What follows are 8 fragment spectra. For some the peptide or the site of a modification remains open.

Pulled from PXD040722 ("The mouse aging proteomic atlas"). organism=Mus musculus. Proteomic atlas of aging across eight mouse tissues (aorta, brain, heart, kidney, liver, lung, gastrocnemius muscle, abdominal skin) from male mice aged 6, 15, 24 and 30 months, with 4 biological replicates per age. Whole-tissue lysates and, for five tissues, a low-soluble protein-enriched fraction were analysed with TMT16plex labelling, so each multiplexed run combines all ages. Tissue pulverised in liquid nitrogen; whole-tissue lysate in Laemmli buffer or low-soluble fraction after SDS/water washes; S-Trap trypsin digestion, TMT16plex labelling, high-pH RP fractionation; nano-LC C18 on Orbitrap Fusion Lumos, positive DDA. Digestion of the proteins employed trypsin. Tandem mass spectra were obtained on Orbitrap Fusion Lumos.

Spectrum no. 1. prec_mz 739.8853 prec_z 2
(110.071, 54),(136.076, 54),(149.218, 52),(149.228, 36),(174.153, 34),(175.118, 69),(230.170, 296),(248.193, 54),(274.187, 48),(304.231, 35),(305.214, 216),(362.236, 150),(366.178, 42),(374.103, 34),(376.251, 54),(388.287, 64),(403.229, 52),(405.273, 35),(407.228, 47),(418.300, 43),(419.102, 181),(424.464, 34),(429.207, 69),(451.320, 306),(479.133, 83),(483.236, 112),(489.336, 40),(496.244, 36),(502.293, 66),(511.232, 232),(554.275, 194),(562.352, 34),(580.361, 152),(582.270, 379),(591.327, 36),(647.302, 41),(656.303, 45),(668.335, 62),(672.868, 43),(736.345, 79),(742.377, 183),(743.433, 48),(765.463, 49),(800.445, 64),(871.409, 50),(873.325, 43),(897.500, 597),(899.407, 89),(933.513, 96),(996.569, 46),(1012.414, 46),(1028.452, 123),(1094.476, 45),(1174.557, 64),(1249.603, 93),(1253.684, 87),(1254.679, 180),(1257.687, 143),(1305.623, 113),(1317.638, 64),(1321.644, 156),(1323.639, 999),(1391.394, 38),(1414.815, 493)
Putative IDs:
  [+304.2071]-GC[+45.9877]APGYEK[+304.2071]	90%
Fragment ions:
(110.071, 54) n/a,(136.076, 54) imm Y,(149.218, 52) n/a,(149.228, 36) n/a,(174.153, 34) n/a,(175.118, 69) n/a,(230.170, 296) n/a,(248.193, 54) n/a,(274.187, 48) n/a,(304.231, 35) n/a,(305.214, 216) whole tag,(362.236, 150) b1,(366.178, 42) n/a,(374.103, 34) n/a,(376.251, 54) n/a,(388.287, 64) n/a,(403.229, 52) n/a,(405.273, 35) n/a,(407.228, 47) n/a,(418.300, 43) n/a,(419.102, 181) n/a,(424.464, 34) n/a,(429.207, 69) n/a,(451.320, 306) y1,(479.133, 83) n/a,(483.236, 112) a2,(489.336, 40) n/a,(496.244, 36) n/a,(502.293, 66) n/a,(511.232, 232) b2,(554.275, 194) a3,(562.352, 34) y2-18,(580.361, 152) y2,(582.270, 379) b3,(591.327, 36) n/a,(647.302, 41) n/a,(656.303, 45) n/a,(668.335, 62) n/a,(672.868, 43) n/a,(736.345, 79) b5,(742.377, 183) n/a,(743.433, 48) y3,(765.463, 49) n/a,(800.445, 64) y4,(871.409, 50) a6,(873.325, 43) n/a,(897.500, 597) y5,(899.407, 89) b6,(933.513, 96) n/a,(996.569, 46) n/a,(1012.414, 46) n/a,(1028.452, 123) b7,(1094.476, 45) n/a,(1174.557, 64) n/a,(1249.603, 93) n/a,(1253.684, 87) n/a,(1254.679, 180) n/a,(1257.687, 143) n/a,(1305.623, 113) n/a,(1317.638, 64) n/a,(1321.644, 156) n/a,(1323.639, 999) n/a,(1391.394, 38) n/a,(1414.815, 493) n/a

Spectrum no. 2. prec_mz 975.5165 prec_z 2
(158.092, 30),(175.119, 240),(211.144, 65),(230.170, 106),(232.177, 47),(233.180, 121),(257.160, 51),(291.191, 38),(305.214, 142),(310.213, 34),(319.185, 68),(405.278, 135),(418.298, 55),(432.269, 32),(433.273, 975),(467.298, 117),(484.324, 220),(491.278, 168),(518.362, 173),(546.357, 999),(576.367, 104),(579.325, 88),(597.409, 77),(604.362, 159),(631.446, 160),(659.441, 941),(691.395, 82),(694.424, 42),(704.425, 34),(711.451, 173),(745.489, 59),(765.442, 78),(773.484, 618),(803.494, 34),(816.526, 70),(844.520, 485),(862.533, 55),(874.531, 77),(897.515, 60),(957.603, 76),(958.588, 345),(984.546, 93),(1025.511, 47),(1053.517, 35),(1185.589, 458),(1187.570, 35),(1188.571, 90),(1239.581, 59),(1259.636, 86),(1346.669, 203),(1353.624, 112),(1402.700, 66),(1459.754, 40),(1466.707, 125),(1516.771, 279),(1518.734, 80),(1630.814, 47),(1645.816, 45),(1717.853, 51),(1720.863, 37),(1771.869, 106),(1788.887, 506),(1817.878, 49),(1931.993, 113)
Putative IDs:
  [TMTpro]-ADISGSMSDLGLIPGGR	75%
Fragment ions:
(158.092, 30) y1-17,(175.119, 240) y1,(211.144, 65) n/a,(230.170, 106) n/a,(232.177, 47) n/a,(233.180, 121) n/a,(257.160, 51) n/a,(291.191, 38) n/a,(305.214, 142) whole tag,(310.213, 34) n/a,(319.185, 68) n/a,(405.278, 135) n/a,(418.298, 55) n/a,(432.269, 32) n/a,(433.273, 975) n/a,(467.298, 117) n/a,(484.324, 220) n/a,(491.278, 168) b2,(518.362, 173) n/a,(546.357, 999) n/a,(576.367, 104) a3,(579.325, 88) n/a,(597.409, 77) n/a,(604.362, 159) b3,(631.446, 160) n/a,(659.441, 941) n/a,(691.395, 82) b4,(694.424, 42) n/a,(704.425, 34) n/a,(711.451, 173) n/a,(745.489, 59) n/a,(765.442, 78) n/a,(773.484, 618) n/a,(803.494, 34) n/a,(816.526, 70) n/a,(844.520, 485) n/a,(862.533, 55) n/a,(874.531, 77) n/a,(897.515, 60) y9,(957.603, 76) n/a,(958.588, 345) n/a,(984.546, 93) y10,(1025.511, 47) n/a,(1053.517, 35) b8,(1185.589, 458) y12-17,(1187.570, 35) n/a,(1188.571, 90) n/a,(1239.581, 59) n/a,(1259.636, 86) y13,(1346.669, 203) y14,(1353.624, 112) n/a,(1402.700, 66) n/a,(1459.754, 40) y15,(1466.707, 125) n/a,(1516.771, 279) n/a,(1518.734, 80) n/a,(1630.814, 47) n/a,(1645.816, 45) n/a,(1717.853, 51) n/a,(1720.863, 37) n/a,(1771.869, 106) n/a,(1788.887, 506) n/a,(1817.878, 49) n/a,(1931.993, 113) n/a

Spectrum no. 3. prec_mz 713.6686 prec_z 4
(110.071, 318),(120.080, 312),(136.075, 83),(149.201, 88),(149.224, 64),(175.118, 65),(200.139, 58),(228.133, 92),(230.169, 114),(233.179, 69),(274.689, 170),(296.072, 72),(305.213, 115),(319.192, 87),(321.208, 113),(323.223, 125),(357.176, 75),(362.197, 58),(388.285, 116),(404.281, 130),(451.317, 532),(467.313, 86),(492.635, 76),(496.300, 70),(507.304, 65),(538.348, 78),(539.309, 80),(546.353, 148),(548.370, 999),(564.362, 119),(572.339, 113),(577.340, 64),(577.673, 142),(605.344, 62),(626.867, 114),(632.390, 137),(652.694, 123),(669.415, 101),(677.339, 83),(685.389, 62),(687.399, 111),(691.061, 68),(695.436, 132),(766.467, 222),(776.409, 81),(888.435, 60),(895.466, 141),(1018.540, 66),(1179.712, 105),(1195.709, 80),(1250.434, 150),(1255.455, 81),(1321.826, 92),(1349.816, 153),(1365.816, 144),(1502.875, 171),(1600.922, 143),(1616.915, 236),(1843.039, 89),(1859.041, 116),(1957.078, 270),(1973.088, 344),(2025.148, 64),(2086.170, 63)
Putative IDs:
  [TMTpro]-VIDK[TMTpro]DGIH[Oxidation]NLENIAFPK[TMTpro]	45%
Fragment ions:
(110.071, 318) imm H,(120.080, 312) imm F,(136.075, 83) n/a,(149.201, 88) n/a,(149.224, 64) n/a,(175.118, 65) n/a,(200.139, 58) internal NL-28,(228.133, 92) internal NL,(230.169, 114) n/a,(233.179, 69) n/a,(274.689, 170) y2^2,(296.072, 72) n/a,(305.213, 115) whole tag,(319.192, 87) n/a,(321.208, 113) n/a,(323.223, 125) n/a,(357.176, 75) internal NLE,(362.197, 58) n/a,(388.285, 116) n/a,(404.281, 130) b1,(451.317, 532) y1,(467.313, 86) n/a,(492.635, 76) n/a,(496.300, 70) n/a,(507.304, 65) n/a,(538.348, 78) n/a,(539.309, 80) y11^3,(546.353, 148) n/a,(548.370, 999) y2,(564.362, 119) n/a,(572.339, 113) n/a,(577.340, 64) b10^3,(577.673, 142) n/a,(605.344, 62) n/a,(626.867, 114) n/a,(632.390, 137) b3,(652.694, 123) n/a,(669.415, 101) n/a,(677.339, 83) n/a,(685.389, 62) n/a,(687.399, 111) n/a,(691.061, 68) n/a,(695.436, 132) y3,(766.467, 222) y4,(776.409, 81) n/a,(888.435, 60) n/a,(895.466, 141) n/a,(1018.540, 66) n/a,(1179.712, 105) b5,(1195.709, 80) n/a,(1250.434, 150) n/a,(1255.455, 81) n/a,(1321.826, 92) a7,(1349.816, 153) b7,(1365.816, 144) n/a,(1502.875, 171) b8,(1600.922, 143) n/a,(1616.915, 236) b9,(1843.039, 89) n/a,(1859.041, 116) b11,(1957.078, 270) n/a,(1973.088, 344) b12,(2025.148, 64) n/a,(2086.170, 63) b13

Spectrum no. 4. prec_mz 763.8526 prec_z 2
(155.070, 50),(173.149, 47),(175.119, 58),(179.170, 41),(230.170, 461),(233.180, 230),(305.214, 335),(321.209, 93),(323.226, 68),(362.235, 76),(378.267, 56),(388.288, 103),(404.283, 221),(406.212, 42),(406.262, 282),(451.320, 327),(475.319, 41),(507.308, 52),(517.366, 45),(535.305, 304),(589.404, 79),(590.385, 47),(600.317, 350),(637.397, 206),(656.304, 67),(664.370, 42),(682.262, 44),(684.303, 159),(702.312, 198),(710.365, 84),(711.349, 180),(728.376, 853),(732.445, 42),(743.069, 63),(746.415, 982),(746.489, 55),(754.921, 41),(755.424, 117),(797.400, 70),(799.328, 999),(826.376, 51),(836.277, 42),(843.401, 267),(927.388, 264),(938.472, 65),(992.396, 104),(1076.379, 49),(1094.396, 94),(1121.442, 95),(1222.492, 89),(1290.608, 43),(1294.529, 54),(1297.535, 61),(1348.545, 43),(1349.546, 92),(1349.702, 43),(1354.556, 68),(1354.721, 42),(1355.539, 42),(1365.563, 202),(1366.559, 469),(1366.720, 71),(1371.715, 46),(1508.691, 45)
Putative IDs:
  [+304.2071]-TEC[+45.9877]N[+0.9840]QC[+45.9877]K[+304.2071]	90%
Fragment ions:
(155.070, 50) n/a,(173.149, 47) n/a,(175.119, 58) n/a,(179.170, 41) n/a,(230.170, 461) n/a,(233.180, 230) n/a,(305.214, 335) whole tag,(321.209, 93) n/a,(323.226, 68) n/a,(362.235, 76) n/a,(378.267, 56) a1,(388.288, 103) n/a,(404.283, 221) n/a,(406.212, 42) n/a,(406.262, 282) b1,(451.320, 327) y1,(475.319, 41) n/a,(507.308, 52) a2,(517.366, 45) n/a,(535.305, 304) b2,(589.404, 79) n/a,(590.385, 47) n/a,(600.317, 350) y2,(637.397, 206) n/a,(656.304, 67) a3,(664.370, 42) n/a,(682.262, 44) n/a,(684.303, 159) b3,(702.312, 198) n/a,(710.365, 84) y3-18,(711.349, 180) y3-17,(728.376, 853) y3,(732.445, 42) n/a,(743.069, 63) n/a,(746.415, 982) n/a,(746.489, 55) n/a,(754.921, 41) n/a,(755.424, 117) n/a,(797.400, 70) n/a,(799.328, 999) b4,(826.376, 51) y4-17,(836.277, 42) n/a,(843.401, 267) y4,(927.388, 264) b5,(938.472, 65) n/a,(992.396, 104) y5,(1076.379, 49) b6,(1094.396, 94) n/a,(1121.442, 95) y6,(1222.492, 89) n/a,(1290.608, 43) n/a,(1294.529, 54) n/a,(1297.535, 61) n/a,(1348.545, 43) n/a,(1349.546, 92) n/a,(1349.702, 43) n/a,(1354.556, 68) n/a,(1354.721, 42) n/a,(1355.539, 42) n/a,(1365.563, 202) n/a,(1366.559, 469) n/a,(1366.720, 71) n/a,(1371.715, 46) n/a,(1508.691, 45) n/a

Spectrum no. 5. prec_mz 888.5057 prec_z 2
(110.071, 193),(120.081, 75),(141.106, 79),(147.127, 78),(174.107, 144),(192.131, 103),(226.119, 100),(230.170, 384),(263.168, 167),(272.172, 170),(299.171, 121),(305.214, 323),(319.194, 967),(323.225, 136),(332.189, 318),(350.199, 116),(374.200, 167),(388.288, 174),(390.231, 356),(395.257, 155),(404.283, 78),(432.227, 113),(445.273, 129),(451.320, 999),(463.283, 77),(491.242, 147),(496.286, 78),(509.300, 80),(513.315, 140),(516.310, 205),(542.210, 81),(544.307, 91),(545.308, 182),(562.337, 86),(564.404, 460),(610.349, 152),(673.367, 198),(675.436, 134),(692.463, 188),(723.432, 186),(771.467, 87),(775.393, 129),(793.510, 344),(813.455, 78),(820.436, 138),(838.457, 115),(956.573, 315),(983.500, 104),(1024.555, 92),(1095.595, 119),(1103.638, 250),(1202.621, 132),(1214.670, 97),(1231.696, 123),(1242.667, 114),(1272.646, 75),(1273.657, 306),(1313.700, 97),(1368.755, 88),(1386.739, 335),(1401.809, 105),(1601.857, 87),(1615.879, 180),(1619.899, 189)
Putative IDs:
  [TMTpro]-VFVM[Dioxidation]PNGMLK[TMTpro]	90%
Fragment ions:
(110.071, 193) n/a,(120.081, 75) imm F,(141.106, 79) n/a,(147.127, 78) n/a,(174.107, 144) n/a,(192.131, 103) n/a,(226.119, 100) n/a,(230.170, 384) n/a,(263.168, 167) n/a,(272.172, 170) n/a,(299.171, 121) n/a,(305.214, 323) whole tag,(319.194, 967) n/a,(323.225, 136) n/a,(332.189, 318) n/a,(350.199, 116) n/a,(374.200, 167) n/a,(388.288, 174) n/a,(390.231, 356) n/a,(395.257, 155) n/a,(404.283, 78) b1,(432.227, 113) n/a,(445.273, 129) n/a,(451.320, 999) y1,(463.283, 77) n/a,(491.242, 147) n/a,(496.286, 78) n/a,(509.300, 80) n/a,(513.315, 140) n/a,(516.310, 205) n/a,(542.210, 81) n/a,(544.307, 91) n/a,(545.308, 182) n/a,(562.337, 86) n/a,(564.404, 460) y2,(610.349, 152) n/a,(673.367, 198) n/a,(675.436, 134) n/a,(692.463, 188) n/a,(723.432, 186) n/a,(771.467, 87) n/a,(775.393, 129) n/a,(793.510, 344) n/a,(813.455, 78) b4,(820.436, 138) n/a,(838.457, 115) n/a,(956.573, 315) n/a,(983.500, 104) n/a,(1024.555, 92) n/a,(1095.595, 119) n/a,(1103.638, 250) n/a,(1202.621, 132) n/a,(1214.670, 97) n/a,(1231.696, 123) n/a,(1242.667, 114) n/a,(1272.646, 75) n/a,(1273.657, 306) n/a,(1313.700, 97) n/a,(1368.755, 88) n/a,(1386.739, 335) n/a,(1401.809, 105) n/a,(1601.857, 87) n/a,(1615.879, 180) n/a,(1619.899, 189) n/a

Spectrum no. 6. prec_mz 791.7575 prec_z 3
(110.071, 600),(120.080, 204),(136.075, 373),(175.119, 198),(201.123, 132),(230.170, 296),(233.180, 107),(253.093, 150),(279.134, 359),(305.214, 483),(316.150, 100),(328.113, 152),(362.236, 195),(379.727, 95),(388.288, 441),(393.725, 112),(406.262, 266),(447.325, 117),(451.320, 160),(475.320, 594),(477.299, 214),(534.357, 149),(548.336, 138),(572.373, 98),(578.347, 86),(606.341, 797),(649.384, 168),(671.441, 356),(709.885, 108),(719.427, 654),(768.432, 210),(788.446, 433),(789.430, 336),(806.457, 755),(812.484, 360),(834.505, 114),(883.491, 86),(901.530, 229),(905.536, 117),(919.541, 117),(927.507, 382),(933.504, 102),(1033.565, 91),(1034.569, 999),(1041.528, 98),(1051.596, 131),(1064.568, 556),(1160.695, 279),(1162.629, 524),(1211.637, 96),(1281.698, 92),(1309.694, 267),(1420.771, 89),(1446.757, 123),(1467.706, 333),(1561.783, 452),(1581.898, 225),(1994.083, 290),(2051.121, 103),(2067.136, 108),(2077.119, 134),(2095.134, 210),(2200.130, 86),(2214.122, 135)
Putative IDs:
  [TMTpro]-TAELSLDQFHDK[TMTpro]TPY	99%
Fragment ions:
(110.071, 600) imm H,(120.080, 204) imm F,(136.075, 373) imm Y,(175.119, 198) n/a,(201.123, 132) internal LS,(230.170, 296) n/a,(233.180, 107) n/a,(253.093, 150) internal HD,(279.134, 359) y2,(305.214, 483) whole tag,(316.150, 100) internal SLD,(328.113, 152) n/a,(362.236, 195) n/a,(379.727, 95) n/a,(388.288, 441) n/a,(393.725, 112) n/a,(406.262, 266) b1,(447.325, 117) n/a,(451.320, 160) n/a,(475.320, 594) n/a,(477.299, 214) b2,(534.357, 149) internal K[TMTpro]T,(548.336, 138) internal DK[TMTpro],(572.373, 98) n/a,(578.347, 86) a3,(606.341, 797) b3,(649.384, 168) internal DK[TMTpro]T,(671.441, 356) n/a,(709.885, 108) n/a,(719.427, 654) b4,(768.432, 210) n/a,(788.446, 433) b5-18,(789.430, 336) n/a,(806.457, 755) b5,(812.484, 360) y4,(834.505, 114) n/a,(883.491, 86) n/a,(901.530, 229) b6-18,(905.536, 117) n/a,(919.541, 117) b6,(927.507, 382) y5,(933.504, 102) n/a,(1033.565, 91) n/a,(1034.569, 999) b7,(1041.528, 98) n/a,(1051.596, 131) n/a,(1064.568, 556) y6,(1160.695, 279) n/a,(1162.629, 524) b8,(1211.637, 96) y7,(1281.698, 92) a9,(1309.694, 267) b9,(1420.771, 89) n/a,(1446.757, 123) b10,(1467.706, 333) n/a,(1561.783, 452) b11,(1581.898, 225) n/a,(1994.083, 290) b12,(2051.121, 103) n/a,(2067.136, 108) a13,(2077.119, 134) b13-18,(2095.134, 210) b13,(2200.130, 86) n/a,(2214.122, 135) n/a

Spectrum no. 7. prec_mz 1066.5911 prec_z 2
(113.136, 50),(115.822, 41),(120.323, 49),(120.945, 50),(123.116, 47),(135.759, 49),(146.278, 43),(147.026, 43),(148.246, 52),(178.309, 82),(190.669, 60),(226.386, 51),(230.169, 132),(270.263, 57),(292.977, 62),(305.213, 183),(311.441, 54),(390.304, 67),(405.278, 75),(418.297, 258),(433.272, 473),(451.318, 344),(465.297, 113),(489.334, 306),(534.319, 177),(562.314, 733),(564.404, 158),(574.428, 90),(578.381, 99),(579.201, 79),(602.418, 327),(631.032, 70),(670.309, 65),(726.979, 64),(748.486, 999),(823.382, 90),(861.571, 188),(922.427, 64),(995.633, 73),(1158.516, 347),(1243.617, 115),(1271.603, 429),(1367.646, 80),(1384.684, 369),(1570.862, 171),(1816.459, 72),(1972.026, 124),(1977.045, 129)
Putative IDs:
  [TMTpro]-QEPGEN[Ammonia-loss]SEILPSLK[TMTpro]	65%
Fragment ions:
(113.136, 50) n/a,(115.822, 41) n/a,(120.323, 49) n/a,(120.945, 50) n/a,(123.116, 47) n/a,(135.759, 49) n/a,(146.278, 43) n/a,(147.026, 43) n/a,(148.246, 52) n/a,(178.309, 82) n/a,(190.669, 60) n/a,(226.386, 51) n/a,(230.169, 132) n/a,(270.263, 57) n/a,(292.977, 62) n/a,(305.213, 183) whole tag,(311.441, 54) n/a,(390.304, 67) n/a,(405.278, 75) a1,(418.297, 258) n/a,(433.272, 473) b1,(451.318, 344) y1,(465.297, 113) n/a,(489.334, 306) n/a,(534.319, 177) a2,(562.314, 733) b2,(564.404, 158) y2,(574.428, 90) n/a,(578.381, 99) n/a,(579.201, 79) n/a,(602.418, 327) n/a,(631.032, 70) n/a,(670.309, 65) n/a,(726.979, 64) n/a,(748.486, 999) y4,(823.382, 90) n/a,(861.571, 188) y5,(922.427, 64) n/a,(995.633, 73) n/a,(1158.516, 347) b8,(1243.617, 115) n/a,(1271.603, 429) b9,(1367.646, 80) n/a,(1384.684, 369) b10,(1570.862, 171) y12,(1816.459, 72) n/a,(1972.026, 124) n/a,(1977.045, 129) n/a

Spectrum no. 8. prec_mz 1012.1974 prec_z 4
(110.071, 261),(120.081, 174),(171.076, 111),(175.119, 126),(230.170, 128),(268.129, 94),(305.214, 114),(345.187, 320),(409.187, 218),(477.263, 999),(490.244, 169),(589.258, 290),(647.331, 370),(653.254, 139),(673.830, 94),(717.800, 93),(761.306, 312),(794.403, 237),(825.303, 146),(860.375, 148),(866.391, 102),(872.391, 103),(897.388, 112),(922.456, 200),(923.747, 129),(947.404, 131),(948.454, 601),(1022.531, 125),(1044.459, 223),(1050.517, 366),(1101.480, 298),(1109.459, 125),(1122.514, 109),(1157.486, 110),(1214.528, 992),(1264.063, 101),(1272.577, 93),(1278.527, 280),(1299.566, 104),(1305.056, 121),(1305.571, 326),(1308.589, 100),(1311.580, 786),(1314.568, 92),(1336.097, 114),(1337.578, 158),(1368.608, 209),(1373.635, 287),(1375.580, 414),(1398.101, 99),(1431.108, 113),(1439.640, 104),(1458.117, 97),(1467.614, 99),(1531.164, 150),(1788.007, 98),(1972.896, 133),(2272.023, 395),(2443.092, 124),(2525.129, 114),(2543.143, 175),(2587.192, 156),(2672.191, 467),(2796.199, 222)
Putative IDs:
  [TMTpro]-GDP[Oxidation]GFQGAHGEP[Oxidation]GSRGEP[Oxidation]GEP[Oxidation]GTAGPP[Oxidation]GPSVGDEDSM[Oxidation]R	35%
Fragment ions:
(110.071, 261) imm H,(120.081, 174) imm F,(171.076, 111) n/a,(175.119, 126) y1,(230.170, 128) n/a,(268.129, 94) internal GPP[Oxidation],(305.214, 114) whole tag,(345.187, 320) y3-64,(409.187, 218) y3,(477.263, 999) b2,(490.244, 169) n/a,(589.258, 290) y5-64,(647.331, 370) b4,(653.254, 139) y5,(673.830, 94) n/a,(717.800, 93) n/a,(761.306, 312) y7-64,(794.403, 237) b5,(825.303, 146) y7,(860.375, 148) y8-64,(866.391, 102) n/a,(872.391, 103) n/a,(897.388, 112) n/a,(922.456, 200) b6,(923.747, 129) n/a,(947.404, 131) y9-64,(948.454, 601) n/a,(1022.531, 125) n/a,(1044.459, 223) y10-64,(1050.517, 366) b8,(1101.480, 298) y11-64,(1109.459, 125) n/a,(1122.514, 109) n/a,(1157.486, 110) n/a,(1214.528, 992) y12-64,(1264.063, 101) n/a,(1272.577, 93) n/a,(1278.527, 280) y12,(1299.566, 104) n/a,(1305.056, 121) n/a,(1305.571, 326) n/a,(1308.589, 100) n/a,(1311.580, 786) y13-64,(1314.568, 92) n/a,(1336.097, 114) b25^2,(1337.578, 158) n/a,(1368.608, 209) y14-64,(1373.635, 287) b11,(1375.580, 414) y13,(1398.101, 99) n/a,(1431.108, 113) n/a,(1439.640, 104) y15-64,(1458.117, 97) n/a,(1467.614, 99) n/a,(1531.164, 150) n/a,(1788.007, 98) n/a,(1972.896, 133) b17,(2272.023, 395) b20,(2443.092, 124) n/a,(2525.129, 114) b23-18,(2543.143, 175) b23,(2587.192, 156) n/a,(2672.191, 467) n/a,(2796.199, 222) n/a